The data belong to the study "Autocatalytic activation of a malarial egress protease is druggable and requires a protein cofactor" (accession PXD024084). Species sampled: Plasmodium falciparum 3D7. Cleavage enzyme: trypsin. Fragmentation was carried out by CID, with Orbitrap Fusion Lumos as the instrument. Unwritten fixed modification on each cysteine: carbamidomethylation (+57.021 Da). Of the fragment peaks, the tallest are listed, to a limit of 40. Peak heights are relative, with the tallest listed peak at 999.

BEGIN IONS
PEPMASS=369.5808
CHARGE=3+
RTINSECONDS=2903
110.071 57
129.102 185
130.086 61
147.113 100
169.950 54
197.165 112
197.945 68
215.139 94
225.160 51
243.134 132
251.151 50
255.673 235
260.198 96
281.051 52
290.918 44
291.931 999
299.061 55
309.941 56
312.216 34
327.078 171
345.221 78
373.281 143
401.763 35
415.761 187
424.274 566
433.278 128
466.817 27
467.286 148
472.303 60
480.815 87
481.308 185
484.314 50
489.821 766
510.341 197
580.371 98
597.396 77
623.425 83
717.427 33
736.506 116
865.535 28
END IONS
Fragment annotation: 147.113 -> y1 +K, 260.198 -> y2 +L, 373.281 -> y3 +I, 510.341 -> y4 +H, 255.673 -> y4 2+, 623.425 -> y5 +L, 312.216 -> y5 2+, 736.506 -> y6 +I, 433.278 -> y7 2+ +Q[Deamidated], 489.821 -> y8 2+ +I, 484.314 -> b4, 597.396 -> b5 +L, 424.274 -> b7 2+ +HI, 480.815 -> b8 2+ +L, 129.102 -> y1-H2O, 130.086 -> y1-NH3, 481.308 -> y8-NH3 2+, 225.160 -> b2-NH3, 467.286 -> b4-NH3, 580.371 -> b5-NH3, 717.427 -> b6-NH3, 415.761 -> b7-NH3 2+, 472.303 -> b8-NH3 2+, 215.139 -> internal-IQ[Deamidated]-CO, 243.134 -> internal-IQ[Deamidated], 251.151 -> internal-LH, 110.071 -> imm(H)
Ranked matches:
#1 KIQ[Deamidated]ILHILK, 98%
Elemental formula: C53H95N13O12
Calculated monoisotopic mass: 1105.7223 Da
Share of listed intensity explained: 69%
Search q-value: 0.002